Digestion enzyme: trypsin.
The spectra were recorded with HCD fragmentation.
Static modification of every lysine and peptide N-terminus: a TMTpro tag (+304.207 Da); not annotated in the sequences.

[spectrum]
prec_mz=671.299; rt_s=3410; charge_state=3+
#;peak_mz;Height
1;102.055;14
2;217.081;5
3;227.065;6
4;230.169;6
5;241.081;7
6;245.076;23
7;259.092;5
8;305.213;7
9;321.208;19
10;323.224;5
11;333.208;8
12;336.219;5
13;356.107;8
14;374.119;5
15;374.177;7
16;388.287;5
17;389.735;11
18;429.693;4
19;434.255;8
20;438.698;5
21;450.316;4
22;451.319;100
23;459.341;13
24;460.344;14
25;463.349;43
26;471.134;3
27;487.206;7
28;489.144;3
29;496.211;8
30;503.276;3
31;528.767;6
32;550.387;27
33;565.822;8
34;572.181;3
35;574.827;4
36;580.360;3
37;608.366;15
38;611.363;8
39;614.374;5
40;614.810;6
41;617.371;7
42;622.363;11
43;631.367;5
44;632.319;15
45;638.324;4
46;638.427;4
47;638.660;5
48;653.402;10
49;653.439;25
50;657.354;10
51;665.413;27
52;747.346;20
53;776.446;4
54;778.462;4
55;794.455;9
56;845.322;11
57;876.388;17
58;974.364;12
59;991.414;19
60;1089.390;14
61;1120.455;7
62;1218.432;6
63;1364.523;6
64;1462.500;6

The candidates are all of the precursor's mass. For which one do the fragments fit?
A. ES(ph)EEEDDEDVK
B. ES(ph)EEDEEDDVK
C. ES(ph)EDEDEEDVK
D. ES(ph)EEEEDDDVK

C

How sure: 99%
Annotation: 102.055 [E immonium], 217.081 [internal-ED-CO], 227.065 [internal-ED-H2O], 241.081 [internal-EE-H2O], 245.076 [internal-ED], 259.092 [internal-EE], 305.213 [cleaved tag], 333.208 [y3²⁺], 356.107 [internal-EDE-H2O], 374.119 [internal-EDE], 434.255 [b1], 451.319 [y1], 489.144 [internal-EDED], 503.276 [b2-H3PO4], 550.387 [y2], 632.319 [b3-H3PO4], 665.413 [y3], 747.346 [b4-H3PO4], 776.446 [y4-H2O], 794.455 [y4], 845.322 [b4], 876.388 [b5-H3PO4], 974.364 [b5], 991.414 [b6-H3PO4], 1089.390 [b6], 1120.455 [b7-H3PO4], 1218.432 [b7], 1364.523 [b9-H3PO4], 1462.500 [b9]